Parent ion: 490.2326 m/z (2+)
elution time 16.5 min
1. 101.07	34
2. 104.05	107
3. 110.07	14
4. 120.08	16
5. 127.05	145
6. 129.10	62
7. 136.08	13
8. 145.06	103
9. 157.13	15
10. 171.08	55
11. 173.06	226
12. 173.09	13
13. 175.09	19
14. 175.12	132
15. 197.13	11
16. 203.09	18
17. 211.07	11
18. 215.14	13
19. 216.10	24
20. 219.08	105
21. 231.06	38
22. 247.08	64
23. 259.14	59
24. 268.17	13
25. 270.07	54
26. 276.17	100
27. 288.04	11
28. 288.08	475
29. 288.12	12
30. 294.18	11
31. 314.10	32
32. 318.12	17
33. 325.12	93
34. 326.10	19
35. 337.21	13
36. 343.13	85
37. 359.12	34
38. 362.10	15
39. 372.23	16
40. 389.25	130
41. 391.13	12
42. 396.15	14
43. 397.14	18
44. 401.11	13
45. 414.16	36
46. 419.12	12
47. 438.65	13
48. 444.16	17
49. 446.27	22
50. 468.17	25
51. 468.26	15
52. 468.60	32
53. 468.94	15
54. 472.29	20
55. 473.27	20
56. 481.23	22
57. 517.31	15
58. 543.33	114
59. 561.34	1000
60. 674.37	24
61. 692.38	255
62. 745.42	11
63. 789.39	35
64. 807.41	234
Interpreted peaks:
175.12 → y1 +R
276.17 → y2 +T
389.25 → y3 +L
561.34 → y5 +AT
692.38 → y6 +M
807.41 → y7 +D
173.06 → b2 +GD
288.08 → b3 +D
419.12 → b4 +M
259.14 → y2-NH3
372.23 → y3-NH3
472.29 → y4-H2O
473.27 → y4-NH3
543.33 → y5-H2O
674.37 → y6-H2O
789.39 → y7-H2O
270.07 → b3-H2O
401.11 → b4-H2O
145.06 → a2
391.13 → a4
481.23 → precursor-H2O(2+)
173.09 → internal AT
175.09 → internal MA-CO
197.13 → internal TL-H2O
203.09 → internal MA
215.14 → internal TL
219.08 → internal DM-CO
231.06 → internal DD
247.08 → internal DM
318.12 → internal DMA
362.10 → internal DDM
104.05 → imm(M)
Putative peptide: GDDMATLTR (prob. 0.99)
Bonds covered: 6 of 8
Source protein: Hydrophobic/amphiphilic exporter-1, HAE1 family (SAMN02745219_02166, A0A1M6I0K6)
Location: 690-698
Observed mass: 978.451 Da
Stretches of unproven order: G1-D2, A5-T6

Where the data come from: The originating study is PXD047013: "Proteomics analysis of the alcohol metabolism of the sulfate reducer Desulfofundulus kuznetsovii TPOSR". Taxonomy: Desulfofundulus sp. TPOSR. The study asks which enzymes a newly isolated thermophilic sulfate reducer uses to oxidise methanol, since its methyl transferase operon is incomplete. Cells were grown with sulfate and methanol, ethanol or lactate as electron donor, in medium with or without cobalt and vitamin B12, and whole-cell proteomes were compared by label-free quantification. Protein digestion was performed with trypsin. Instrument: Orbitrap Exploris 480; fragmentation: HCD.